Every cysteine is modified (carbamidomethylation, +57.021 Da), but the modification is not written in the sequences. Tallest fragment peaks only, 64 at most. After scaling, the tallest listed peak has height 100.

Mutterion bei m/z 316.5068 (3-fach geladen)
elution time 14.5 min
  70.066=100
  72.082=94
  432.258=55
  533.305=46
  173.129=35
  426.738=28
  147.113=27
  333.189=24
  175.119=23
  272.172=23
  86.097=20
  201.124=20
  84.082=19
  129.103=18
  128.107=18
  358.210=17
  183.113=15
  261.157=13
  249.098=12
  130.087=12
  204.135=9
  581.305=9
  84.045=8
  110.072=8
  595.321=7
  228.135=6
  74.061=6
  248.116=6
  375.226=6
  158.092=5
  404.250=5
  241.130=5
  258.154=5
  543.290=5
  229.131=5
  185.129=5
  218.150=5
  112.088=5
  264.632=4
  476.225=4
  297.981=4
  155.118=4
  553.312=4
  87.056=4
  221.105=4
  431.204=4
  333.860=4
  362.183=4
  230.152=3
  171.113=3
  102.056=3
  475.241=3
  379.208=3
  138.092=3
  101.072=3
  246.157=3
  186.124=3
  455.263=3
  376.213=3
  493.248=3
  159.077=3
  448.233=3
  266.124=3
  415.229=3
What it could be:
* QHLNPPGGK [confident]
Modifications: none
Molecular formula: C41H66N14O12
Cleavages seen: 7 of 8
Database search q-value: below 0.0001
Protein: Jupiter microtubule associated homolog 2 (JPT2, Q9H910)
Location: 82-90
Neutral mass: 946.499 Da
Order taken from the database: Q1-H2
Peak identities:
- 70.066: immonium P
- 74.061: y(1)²⁺
- 84.045: immonium Q-NH3
- 84.082: immonium K-NH3
- 86.097: immonium L/I
- 87.056: immonium N
- 101.072: a(1)
- 110.072: immonium H
- 129.103: y(1)-H2O
- 130.087: y(1)-NH3
- 147.113: y(1)
- 186.124: y(2)-H2O
- 204.135: y(2)
- 228.135: y(5)²⁺
- 248.116: b(2)-H2O
- 249.098: b(2)-NH3
- 261.157: y(3)
- 266.124: b(2)
- 333.189: y(7)-NH3²⁺
- 358.210: y(4)
- 362.183: b(3)-NH3
- 379.208: b(3)
- 455.263: y(5)
- 475.241: b(4)-H2O
- 476.225: b(4)-NH3
- 493.248: b(4)

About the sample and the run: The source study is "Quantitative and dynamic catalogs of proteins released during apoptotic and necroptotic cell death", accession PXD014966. Derived from Homo sapiens. Recorded for this sample: time: 3 h; method: label-free. The sample was digested using trypsin. The technique used to fragment the peptides was HCD.